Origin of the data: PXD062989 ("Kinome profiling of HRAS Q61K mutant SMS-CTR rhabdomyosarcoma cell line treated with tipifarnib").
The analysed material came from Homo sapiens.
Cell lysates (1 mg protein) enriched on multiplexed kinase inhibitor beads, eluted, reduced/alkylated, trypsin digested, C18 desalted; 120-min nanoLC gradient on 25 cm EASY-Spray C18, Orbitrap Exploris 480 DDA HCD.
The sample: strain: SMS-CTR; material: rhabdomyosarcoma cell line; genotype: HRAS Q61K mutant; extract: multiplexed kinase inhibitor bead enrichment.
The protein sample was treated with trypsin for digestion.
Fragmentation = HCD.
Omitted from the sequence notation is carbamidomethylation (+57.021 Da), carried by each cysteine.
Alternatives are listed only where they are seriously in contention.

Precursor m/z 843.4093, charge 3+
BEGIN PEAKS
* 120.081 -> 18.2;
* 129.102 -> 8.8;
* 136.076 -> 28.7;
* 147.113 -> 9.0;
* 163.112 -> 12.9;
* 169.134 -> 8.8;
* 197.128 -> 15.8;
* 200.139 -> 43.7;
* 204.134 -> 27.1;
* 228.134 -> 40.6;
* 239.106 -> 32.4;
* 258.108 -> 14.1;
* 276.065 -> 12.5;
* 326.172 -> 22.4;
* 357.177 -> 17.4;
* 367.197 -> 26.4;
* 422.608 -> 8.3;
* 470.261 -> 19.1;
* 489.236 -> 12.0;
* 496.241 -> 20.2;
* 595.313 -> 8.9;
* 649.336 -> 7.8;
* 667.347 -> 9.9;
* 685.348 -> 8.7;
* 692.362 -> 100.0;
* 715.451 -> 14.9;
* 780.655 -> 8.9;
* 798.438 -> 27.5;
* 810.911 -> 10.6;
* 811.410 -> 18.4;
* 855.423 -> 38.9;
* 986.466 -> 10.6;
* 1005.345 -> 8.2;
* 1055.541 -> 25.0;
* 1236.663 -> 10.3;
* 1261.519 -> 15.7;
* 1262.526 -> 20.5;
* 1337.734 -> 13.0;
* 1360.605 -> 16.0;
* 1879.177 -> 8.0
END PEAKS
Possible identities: {"NLELSQIQEIVDCMYPVEYGK": "99%"}
Mods: only the fixed ones; Molecular formula: C111H174N26O37S2; Bonds covered: 16 of 20; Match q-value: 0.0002; Species: Homo sapiens; Observed mass: 2527.206 Da; Residues whose order the peaks leave open: N1-L2, S5-Q6, Q8-E9, D12-C13
Labelled peaks: 692.362 is y6 | 200.139 is a2 | 228.134 is b2 | 855.423 is y7 | 136.076 is Y immonium | 798.438 is b7 | 204.134 is y2 | 367.197 is y3 | 1055.541 is b9 | 326.172 is PVE internal | 1262.526 is y10 13C | 496.241 is y4 | 470.261 is b4 | 357.177 is b3 | 1360.605 is y11 | 197.128 is PV internal | 1261.519 is y10 | 258.108 is QE internal | 276.065 is DC internal | 489.236 is YPVE internal | 986.466 is y8 | 667.347 is b6-18 | 147.113 is y1 | 595.313 is y5 | 129.102 is y1-18 | 169.134 is PV-28 internal | 685.348 is b6